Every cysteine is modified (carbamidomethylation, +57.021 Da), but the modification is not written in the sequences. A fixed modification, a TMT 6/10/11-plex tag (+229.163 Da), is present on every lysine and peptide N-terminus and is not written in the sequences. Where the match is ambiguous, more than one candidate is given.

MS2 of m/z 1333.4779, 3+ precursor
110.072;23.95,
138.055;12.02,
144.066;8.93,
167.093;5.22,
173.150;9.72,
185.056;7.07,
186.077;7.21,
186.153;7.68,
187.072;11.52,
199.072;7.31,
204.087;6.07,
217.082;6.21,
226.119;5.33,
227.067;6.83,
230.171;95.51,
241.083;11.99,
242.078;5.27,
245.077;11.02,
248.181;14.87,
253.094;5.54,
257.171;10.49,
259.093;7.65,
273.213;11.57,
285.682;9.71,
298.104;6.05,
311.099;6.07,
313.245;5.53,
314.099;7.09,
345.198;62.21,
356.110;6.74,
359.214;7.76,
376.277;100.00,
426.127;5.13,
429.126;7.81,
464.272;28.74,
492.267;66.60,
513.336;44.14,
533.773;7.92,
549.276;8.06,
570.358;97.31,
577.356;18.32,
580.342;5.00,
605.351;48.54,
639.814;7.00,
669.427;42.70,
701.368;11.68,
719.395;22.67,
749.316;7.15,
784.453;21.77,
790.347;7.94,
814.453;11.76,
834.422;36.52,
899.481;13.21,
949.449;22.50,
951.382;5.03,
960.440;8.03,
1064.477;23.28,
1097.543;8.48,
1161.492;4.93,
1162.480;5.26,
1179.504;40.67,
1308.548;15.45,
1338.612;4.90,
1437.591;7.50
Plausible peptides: {"DFINDDDDEEEGEEDEGS[+79.9663]DS[+79.9663]GDS[+79.9663]EDDVGHK": "99%"}
PTMs: phosphorylation on S18, phosphorylation on S20 and phosphorylation on S23; Chemical formula: C144[13C]8H225N36[15N]2O82P3; Monoisotopic mass: 3997.4026 Da; Precursor mass error: +2.3 ppm; Backbone bonds with an ion: 16 of 29; Source protein: Transcription elongation factor SPT6 (Supt6h, Q62383); Organism: Mus musculus; Observed mass: 3997.412 Da; Order taken from the database: E11-E24
Ion assignments: {"376.277": "y1", "570.358": "y3", "230.171": "tag ion", "492.267": "b2", "345.198": "b1", "605.351": "b3", "513.336": "y2", "669.427": "y4", "1179.504": "b8", "834.422": "b5", "464.272": "a2", "110.072": "immonium H", "1064.477": "b7", "719.395": "b4", "949.449": "b6", "784.453": "y5", "577.356": "a3", "1308.548": "b9", "899.481": "y6", "241.083": "internal EE-H2O", "187.072": "internal EG", "245.077": "internal DE", "257.171": "y2++", "285.682": "y3++", "1097.543": "y8-H3PO4", "549.276": "y8-H3PO4++", "259.093": "internal EE", "1437.591": "b10", "227.067": "internal DE-H2O", "217.082": "internal DE-CO", "1162.480": "b8-NH3", "1161.492": "b8-H2O"}

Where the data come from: The biological material was derived from Mus musculus. Sample conditions: strain: C57BL/6J; material: pancreatic islets.